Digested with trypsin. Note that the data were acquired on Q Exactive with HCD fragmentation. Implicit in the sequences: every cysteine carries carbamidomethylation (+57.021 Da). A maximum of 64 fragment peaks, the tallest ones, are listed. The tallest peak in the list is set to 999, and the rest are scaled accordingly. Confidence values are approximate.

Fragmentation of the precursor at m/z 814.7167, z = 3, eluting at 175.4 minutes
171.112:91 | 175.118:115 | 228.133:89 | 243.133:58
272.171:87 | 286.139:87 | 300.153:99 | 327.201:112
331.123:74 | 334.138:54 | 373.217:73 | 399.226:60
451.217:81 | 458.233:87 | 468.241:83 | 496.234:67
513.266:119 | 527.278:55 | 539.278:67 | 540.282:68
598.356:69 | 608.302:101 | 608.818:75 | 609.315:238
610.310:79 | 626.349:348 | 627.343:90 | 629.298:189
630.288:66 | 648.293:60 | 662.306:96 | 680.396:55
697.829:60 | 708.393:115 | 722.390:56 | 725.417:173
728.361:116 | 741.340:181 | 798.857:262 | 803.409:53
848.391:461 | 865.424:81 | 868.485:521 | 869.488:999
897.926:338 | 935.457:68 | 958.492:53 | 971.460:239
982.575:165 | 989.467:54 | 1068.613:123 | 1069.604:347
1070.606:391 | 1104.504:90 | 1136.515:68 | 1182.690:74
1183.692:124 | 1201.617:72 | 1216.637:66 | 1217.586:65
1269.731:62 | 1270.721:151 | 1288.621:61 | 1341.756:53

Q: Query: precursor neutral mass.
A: 2441.128 Da, found by subtracting 1.00728 from the m/z and multiplying the difference by 3.

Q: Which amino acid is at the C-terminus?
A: R (arginine).

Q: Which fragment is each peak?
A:
175.118 → y1
458.233 → y4
629.298 → y6
728.361 → y7
865.424 → y8
662.306 → y13^2
697.829 → y14^2
741.340 → y15^2
798.857 → y16^2
848.391 → y17^2
897.926 → y18^2
971.460 → y19^2
1136.515 → y22^2
171.112 → b2
648.293 → b6
630.288 → b6-H2O
331.123 → internal-SDQ

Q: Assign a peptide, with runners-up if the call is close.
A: {"GLSDQFVVDSAGTGGWHVGNPADR": "very strong, 99%"}

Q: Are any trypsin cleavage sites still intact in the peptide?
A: Zero.